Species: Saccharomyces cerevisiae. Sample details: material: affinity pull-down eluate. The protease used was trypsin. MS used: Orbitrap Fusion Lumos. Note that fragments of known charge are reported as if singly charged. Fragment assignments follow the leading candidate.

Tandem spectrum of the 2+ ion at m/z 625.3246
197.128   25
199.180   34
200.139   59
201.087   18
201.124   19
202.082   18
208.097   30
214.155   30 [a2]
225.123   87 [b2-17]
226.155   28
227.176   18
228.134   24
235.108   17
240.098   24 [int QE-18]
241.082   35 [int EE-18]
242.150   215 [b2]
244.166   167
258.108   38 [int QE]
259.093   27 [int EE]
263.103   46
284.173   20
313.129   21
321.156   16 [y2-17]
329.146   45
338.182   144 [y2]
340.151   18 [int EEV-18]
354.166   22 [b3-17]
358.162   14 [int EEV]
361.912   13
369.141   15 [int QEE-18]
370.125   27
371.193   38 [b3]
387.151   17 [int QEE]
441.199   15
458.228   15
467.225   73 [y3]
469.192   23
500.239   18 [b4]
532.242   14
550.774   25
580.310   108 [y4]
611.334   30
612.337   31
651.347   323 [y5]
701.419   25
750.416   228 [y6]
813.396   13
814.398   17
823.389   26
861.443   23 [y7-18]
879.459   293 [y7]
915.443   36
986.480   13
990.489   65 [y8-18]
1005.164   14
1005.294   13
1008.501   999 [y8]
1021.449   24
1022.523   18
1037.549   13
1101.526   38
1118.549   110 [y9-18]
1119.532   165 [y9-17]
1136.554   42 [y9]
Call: LQEEVAIEYR, 99%
Modified residues: none | Calculated monoisotopic mass: 1248.6350 Da | Mass error: -0.3 ppm | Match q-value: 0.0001 | Order taken from the database: Y9-R10